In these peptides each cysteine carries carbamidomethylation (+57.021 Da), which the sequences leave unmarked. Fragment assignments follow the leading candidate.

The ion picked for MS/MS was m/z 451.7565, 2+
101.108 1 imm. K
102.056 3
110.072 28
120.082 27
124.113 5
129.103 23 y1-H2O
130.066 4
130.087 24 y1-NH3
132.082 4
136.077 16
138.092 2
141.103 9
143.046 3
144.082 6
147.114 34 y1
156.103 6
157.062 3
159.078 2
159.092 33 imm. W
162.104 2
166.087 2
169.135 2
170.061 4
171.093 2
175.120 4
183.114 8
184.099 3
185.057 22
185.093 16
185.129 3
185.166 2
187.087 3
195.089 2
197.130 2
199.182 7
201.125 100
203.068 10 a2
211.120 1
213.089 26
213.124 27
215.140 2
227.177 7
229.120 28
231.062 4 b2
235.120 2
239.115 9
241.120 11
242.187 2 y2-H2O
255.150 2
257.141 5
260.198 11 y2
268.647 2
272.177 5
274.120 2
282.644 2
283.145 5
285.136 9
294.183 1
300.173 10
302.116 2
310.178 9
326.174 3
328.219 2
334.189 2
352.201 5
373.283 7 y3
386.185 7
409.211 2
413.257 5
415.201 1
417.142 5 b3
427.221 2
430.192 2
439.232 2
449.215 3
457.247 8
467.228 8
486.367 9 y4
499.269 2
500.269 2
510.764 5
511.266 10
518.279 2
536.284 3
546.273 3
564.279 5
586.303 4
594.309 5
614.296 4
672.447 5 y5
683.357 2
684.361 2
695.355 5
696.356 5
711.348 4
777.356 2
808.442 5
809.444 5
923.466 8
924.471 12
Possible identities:
1. DDWLLIK: confident, 99%
Chemical formula: C43H67N9O12 | Calculated mass: 901.4909 Da | Mass error: +8.3 ppm | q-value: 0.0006 | Protein: Eukaryotic translation initiation factor 5B (FUN12, Q5A782) | Protein positions: 1002-1008 | Protein's organism: Candida albicans | Neutral mass: 901.498 Da | Order not shown by the fragments: none

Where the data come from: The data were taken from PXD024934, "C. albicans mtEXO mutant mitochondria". The sample analysed here came from Candida albicans. The proteins underwent trypsin digestion. Instrument: LTQ Orbitrap Elite, HCD.